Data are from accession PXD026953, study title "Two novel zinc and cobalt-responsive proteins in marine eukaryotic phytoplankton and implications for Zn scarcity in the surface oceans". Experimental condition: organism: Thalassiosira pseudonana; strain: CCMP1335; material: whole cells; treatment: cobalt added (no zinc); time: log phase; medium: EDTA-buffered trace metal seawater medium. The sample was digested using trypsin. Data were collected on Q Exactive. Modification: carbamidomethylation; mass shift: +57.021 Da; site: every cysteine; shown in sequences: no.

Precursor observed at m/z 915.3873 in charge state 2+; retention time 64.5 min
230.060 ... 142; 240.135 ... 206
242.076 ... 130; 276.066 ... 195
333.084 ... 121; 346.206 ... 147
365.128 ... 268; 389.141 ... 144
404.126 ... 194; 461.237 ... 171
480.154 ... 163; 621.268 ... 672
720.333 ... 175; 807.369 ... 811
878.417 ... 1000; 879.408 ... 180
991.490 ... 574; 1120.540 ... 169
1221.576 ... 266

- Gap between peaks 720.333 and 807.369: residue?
  The two peaks differ by 87.036; this matches serine (S), residue mass 87.032.

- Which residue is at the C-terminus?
  Lysine (K).

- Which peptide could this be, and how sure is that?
  FGCDETELASVCDQAK
Certainty: 99%

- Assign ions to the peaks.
  346.21 y3+, 461.24 y4+, 621.27 y5+, 720.33 y6+, 807.37 y7+, 878.42 y8+, 991.49 y9+, 1120.54 y10+, 1221.58 y11+, 365.13 b3+, 480.15 b4+, 276.07 int CD, 333.08 int GCD, 404.13 int CDQ

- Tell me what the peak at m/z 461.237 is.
  Ion: y4+. m/z: 461.237. Corresponds to the last 4 residues (DQAK), charge 1+.